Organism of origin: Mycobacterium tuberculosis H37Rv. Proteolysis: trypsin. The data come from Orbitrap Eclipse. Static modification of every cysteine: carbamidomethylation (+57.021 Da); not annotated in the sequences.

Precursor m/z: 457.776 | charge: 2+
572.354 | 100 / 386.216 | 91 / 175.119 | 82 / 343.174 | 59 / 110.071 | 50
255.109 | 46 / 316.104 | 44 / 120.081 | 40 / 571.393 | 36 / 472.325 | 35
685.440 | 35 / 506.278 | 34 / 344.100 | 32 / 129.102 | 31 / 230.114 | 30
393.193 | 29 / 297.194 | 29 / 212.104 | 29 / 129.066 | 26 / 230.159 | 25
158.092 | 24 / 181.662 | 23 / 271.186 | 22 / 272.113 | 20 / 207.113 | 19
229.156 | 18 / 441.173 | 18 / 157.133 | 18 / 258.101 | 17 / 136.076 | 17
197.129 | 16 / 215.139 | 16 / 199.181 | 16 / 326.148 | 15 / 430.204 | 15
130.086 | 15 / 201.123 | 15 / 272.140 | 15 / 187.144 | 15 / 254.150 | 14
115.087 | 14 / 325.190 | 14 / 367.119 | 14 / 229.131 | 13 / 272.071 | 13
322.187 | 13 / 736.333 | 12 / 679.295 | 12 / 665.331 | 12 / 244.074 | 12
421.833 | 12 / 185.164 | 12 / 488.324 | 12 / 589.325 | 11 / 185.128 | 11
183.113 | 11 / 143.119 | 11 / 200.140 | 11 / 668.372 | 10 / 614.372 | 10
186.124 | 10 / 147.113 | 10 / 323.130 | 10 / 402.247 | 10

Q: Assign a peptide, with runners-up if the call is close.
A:
  AGTLLGGGIR | 99%

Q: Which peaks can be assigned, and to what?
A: 129.066 (b2) | 158.092 (y1-NH3) | 175.119 (y1) | 212.104 (b3-H2O) | 230.114 (b3) | 325.190 (b4-H2O) | 402.247 (y4) | 572.354 (y6) | 685.440 (y7)

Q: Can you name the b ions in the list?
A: b2 and b3.